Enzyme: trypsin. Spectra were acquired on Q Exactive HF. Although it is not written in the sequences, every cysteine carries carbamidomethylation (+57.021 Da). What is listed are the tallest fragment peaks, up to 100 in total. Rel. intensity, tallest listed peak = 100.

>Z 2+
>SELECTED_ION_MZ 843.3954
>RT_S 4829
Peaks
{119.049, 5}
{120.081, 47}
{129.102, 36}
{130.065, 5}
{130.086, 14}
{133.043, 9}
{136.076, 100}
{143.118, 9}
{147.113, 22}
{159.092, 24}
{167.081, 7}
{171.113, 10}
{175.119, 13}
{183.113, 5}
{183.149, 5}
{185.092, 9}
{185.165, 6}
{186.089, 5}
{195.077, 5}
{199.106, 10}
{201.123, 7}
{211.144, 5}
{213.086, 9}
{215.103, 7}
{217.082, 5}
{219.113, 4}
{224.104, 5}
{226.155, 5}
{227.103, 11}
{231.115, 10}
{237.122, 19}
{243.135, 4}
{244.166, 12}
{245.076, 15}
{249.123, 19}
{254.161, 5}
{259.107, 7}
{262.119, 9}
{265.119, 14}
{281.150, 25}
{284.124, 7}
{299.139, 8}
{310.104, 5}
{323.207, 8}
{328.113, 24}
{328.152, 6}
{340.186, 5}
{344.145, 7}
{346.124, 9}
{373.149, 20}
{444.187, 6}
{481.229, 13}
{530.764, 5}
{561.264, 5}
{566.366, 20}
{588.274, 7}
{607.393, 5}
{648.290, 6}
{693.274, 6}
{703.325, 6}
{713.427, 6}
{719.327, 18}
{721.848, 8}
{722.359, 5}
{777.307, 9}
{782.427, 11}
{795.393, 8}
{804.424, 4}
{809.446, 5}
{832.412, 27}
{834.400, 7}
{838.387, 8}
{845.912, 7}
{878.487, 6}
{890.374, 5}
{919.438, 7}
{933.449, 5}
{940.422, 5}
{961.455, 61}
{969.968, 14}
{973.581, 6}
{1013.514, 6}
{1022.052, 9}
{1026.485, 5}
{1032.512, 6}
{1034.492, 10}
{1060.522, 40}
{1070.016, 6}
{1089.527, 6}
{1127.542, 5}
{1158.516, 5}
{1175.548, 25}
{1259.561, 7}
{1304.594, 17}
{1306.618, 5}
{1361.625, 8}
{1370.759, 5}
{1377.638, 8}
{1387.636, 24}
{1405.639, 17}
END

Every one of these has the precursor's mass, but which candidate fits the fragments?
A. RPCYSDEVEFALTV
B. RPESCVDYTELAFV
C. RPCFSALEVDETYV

It is C, RPCFSALEVDETYV. Matching b and y ions: 1 for A, 1 for B and 15 for C.

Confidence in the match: high
Fragment annotation: 120.081 -> F immonium | 133.043 -> C(cam) immonium | 136.076 -> Y immonium | 254.161 -> b2 | 281.150 -> y2 | 328.113 -> internal-DET-18 | 344.145 -> internal-EVD | 346.124 -> internal-DET | 481.229 -> b8^2+ | 530.764 -> b9^2+ | 561.264 -> b4 | 588.274 -> b10^2+ | 648.290 -> b5 | 703.325 -> b12^2+ | 719.327 -> b6 | 832.412 -> b7 | 961.455 -> b8 | 1060.522 -> b9 | 1158.516 -> b10-17 | 1175.548 -> b10 | 1304.594 -> b11 | 1377.638 -> a12 | 1387.636 -> b12-18 | 1405.639 -> b12